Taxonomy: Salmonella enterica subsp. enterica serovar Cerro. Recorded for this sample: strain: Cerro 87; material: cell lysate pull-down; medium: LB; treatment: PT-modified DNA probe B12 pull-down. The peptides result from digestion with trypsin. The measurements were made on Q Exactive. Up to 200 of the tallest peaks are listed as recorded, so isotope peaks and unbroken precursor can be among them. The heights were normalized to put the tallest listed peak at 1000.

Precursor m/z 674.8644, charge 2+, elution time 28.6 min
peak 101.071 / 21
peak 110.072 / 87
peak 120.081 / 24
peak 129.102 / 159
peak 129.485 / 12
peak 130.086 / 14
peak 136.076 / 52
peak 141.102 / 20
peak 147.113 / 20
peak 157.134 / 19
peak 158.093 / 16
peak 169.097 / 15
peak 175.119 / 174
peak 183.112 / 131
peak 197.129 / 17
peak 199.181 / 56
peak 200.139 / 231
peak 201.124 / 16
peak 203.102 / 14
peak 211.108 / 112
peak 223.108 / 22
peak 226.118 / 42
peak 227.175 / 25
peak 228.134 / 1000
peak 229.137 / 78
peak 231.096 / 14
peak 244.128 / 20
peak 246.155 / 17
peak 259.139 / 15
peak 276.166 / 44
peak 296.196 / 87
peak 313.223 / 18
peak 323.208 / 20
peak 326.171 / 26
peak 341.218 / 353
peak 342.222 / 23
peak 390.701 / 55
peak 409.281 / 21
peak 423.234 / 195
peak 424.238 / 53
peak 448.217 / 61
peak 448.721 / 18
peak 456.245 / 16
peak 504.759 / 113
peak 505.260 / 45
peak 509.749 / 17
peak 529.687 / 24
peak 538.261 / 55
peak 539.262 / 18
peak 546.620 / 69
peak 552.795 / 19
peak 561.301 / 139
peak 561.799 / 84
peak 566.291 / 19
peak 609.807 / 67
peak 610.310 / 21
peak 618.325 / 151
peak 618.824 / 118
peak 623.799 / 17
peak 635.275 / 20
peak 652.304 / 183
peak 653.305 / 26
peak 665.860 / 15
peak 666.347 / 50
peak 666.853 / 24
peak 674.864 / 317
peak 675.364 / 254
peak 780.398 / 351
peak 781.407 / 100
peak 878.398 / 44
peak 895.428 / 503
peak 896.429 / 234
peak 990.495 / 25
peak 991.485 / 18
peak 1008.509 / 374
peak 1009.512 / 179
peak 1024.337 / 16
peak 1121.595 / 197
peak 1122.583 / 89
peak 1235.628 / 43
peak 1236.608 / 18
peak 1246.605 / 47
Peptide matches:
1. INLLDKNDFTR - 99%
Matched intensity: 85%
Observed mass: 1347.714 Da
Identified fragments:
y1: 175.119
y2: 276.166
y3: 423.234
y4: 538.261
y5: 652.304
y6: 780.398
y6^2+: 390.701
y7: 895.428
y7^2+: 448.217
y8: 1008.509
y8^2+: 504.759
y9: 1121.595
y9^2+: 561.301
y10: 1235.628
y10^2+: 618.325
b2: 228.134
b3: 341.218
y1-17: 158.093
y2-17: 259.139
y5-17: 635.275
y7-17: 878.398
y8-18: 990.495
y8-17: 991.485
y10-17^2+: 609.807
b2-17: 211.108
b3-18: 323.208
a2: 200.139
a3: 313.223
precursor-18^2+: 665.860
precursor-17^2+: 666.347
precursor^2+: 674.864
LL-28 internal: 199.181
LL internal: 227.175
DK internal: 244.128
NLLD internal: 456.245
F immonium: 120.081
b2 isotope: 229.137
b3 isotope: 342.222
y3 isotope: 424.238
y7^2+ isotope: 448.721
y8^2+ isotope: 505.260
y4 isotope: 539.262
y9^2+ isotope: 561.799
y10-17^2+ isotope: 610.310
y10^2+ isotope: 618.824
y5 isotope: 653.305
precursor-17^2+ isotope: 666.853
precursor^2+ isotope: 675.364
y6 isotope: 781.407
y7 isotope: 896.429
y8 isotope: 1009.512